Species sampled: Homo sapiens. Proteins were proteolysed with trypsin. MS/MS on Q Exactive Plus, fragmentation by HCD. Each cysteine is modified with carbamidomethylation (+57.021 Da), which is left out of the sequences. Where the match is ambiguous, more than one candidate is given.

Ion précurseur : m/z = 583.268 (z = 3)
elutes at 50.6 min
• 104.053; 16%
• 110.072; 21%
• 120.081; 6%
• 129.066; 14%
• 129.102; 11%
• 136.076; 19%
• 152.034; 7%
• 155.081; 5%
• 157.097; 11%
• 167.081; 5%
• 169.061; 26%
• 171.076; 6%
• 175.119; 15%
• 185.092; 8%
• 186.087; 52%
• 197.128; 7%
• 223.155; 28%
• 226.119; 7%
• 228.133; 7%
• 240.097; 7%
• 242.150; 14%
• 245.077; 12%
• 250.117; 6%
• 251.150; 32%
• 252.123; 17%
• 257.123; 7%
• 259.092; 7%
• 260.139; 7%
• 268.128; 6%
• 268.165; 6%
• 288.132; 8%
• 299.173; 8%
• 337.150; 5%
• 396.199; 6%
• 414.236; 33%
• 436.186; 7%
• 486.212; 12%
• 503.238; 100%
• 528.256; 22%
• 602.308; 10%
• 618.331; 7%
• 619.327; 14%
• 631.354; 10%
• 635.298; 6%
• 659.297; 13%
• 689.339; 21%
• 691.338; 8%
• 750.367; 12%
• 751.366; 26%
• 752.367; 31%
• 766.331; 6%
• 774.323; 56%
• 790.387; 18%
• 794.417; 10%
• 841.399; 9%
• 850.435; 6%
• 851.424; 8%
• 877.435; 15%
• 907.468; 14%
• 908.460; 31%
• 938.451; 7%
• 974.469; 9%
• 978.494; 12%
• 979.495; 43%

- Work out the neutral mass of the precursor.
  It is 1746.782 Da, since (m/z − 1.00728) × 3 gives that value.

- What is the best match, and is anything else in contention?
  HIYNMDPSTSVPCAR - high, 99%

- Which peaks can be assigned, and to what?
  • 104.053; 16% M immonium
• 110.072; 21% H immonium
• 120.081; 6% n/a
• 129.066; 14% n/a
• 129.102; 11% n/a
• 136.076; 19% Y immonium
• 152.034; 7% n/a
• 155.081; 5% n/a
• 157.097; 11% int. PS-28
• 167.081; 5% int. PS-18
• 169.061; 26% n/a
• 171.076; 6% n/a
• 175.119; 15% y(1)
• 185.092; 8% int. PS
• 186.087; 52% n/a
• 197.128; 7% int. VP
• 223.155; 28% a(2)
• 226.119; 7% n/a
• 228.133; 7% n/a
• 240.097; 7% n/a
• 242.150; 14% n/a
• 245.077; 12% n/a
• 250.117; 6% n/a
• 251.150; 32% b(2)
• 252.123; 17% y(4)^2
• 257.123; 7% n/a
• 259.092; 7% n/a
• 260.139; 7% n/a
• 268.128; 6% n/a
• 268.165; 6% n/a
• 288.132; 8% n/a
• 299.173; 8% n/a
• 337.150; 5% n/a
• 396.199; 6% b(3)-18
• 414.236; 33% n/a
• 436.186; 7% n/a
• 486.212; 12% y(4)-17
• 503.238; 100% y(4)
• 528.256; 22% b(4)
• 602.308; 10% y(5)
• 618.331; 7% n/a
• 619.327; 14% n/a
• 631.354; 10% n/a
• 635.298; 6% n/a
• 659.297; 13% b(5)
• 689.339; 21% y(6)
• 691.338; 8% n/a
• 750.367; 12% n/a
• 751.366; 26% n/a
• 752.367; 31% n/a
• 766.331; 6% n/a
• 774.323; 56% b(6)
• 790.387; 18% y(7)
• 794.417; 10% n/a
• 841.399; 9% n/a
• 850.435; 6% n/a
• 851.424; 8% n/a
• 877.435; 15% n/a
• 907.468; 14% n/a
• 908.460; 31% n/a
• 938.451; 7% n/a
• 974.469; 9% y(9)
• 978.494; 12% n/a
• 979.495; 43% n/a

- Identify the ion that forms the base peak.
  m/z 503.238, ion y(4), the last 4 residues (PCAR), charge 1+.

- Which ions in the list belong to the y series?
  y1, y4, y5, y6, y7 and y9.